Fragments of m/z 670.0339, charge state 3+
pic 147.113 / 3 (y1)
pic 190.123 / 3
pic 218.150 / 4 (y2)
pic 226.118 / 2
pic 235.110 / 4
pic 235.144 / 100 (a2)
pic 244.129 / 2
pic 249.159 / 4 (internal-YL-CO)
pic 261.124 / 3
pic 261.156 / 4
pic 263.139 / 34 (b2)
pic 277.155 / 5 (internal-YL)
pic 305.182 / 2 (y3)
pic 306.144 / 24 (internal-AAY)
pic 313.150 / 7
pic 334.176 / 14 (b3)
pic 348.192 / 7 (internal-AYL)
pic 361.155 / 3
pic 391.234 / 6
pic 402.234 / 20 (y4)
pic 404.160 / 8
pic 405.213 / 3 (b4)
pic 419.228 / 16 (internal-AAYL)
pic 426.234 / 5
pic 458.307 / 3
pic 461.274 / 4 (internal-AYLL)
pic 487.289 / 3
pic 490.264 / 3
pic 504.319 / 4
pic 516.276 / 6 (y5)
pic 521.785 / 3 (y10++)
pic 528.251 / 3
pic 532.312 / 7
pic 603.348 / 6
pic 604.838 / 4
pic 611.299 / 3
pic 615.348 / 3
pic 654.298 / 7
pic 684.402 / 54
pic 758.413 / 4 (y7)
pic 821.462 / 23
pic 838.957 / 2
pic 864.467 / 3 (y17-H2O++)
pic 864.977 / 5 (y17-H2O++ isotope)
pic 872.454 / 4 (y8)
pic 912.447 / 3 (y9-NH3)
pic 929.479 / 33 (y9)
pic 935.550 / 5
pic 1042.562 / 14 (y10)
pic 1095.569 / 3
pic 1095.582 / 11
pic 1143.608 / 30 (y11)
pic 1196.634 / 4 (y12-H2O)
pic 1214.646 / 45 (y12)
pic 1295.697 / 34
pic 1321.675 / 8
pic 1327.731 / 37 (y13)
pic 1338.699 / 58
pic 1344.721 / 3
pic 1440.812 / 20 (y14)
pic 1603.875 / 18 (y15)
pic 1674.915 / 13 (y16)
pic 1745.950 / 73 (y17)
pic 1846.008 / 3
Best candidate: YVAAYLLATLGNNKNPSAK
Confidence: 99%
Modified residues: none | Molecular formula: C91H146N24O27 | Error: +0.5 ppm | Bonds covered: 16 of 18 | Protein: Large ribosomal subunit protein P2 (NEMVEDRAFT_v1g160310, A7RLY2) | Location: 3-21

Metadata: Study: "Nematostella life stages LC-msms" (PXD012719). In terms of species, the sample is from Nematostella vectensis. The proteins were cleaved with trypsin. Measurements were performed with Q Exactive as the instrument. Fragment m/z values are singly charged equivalents where a charge could be assigned, and as recorded otherwise.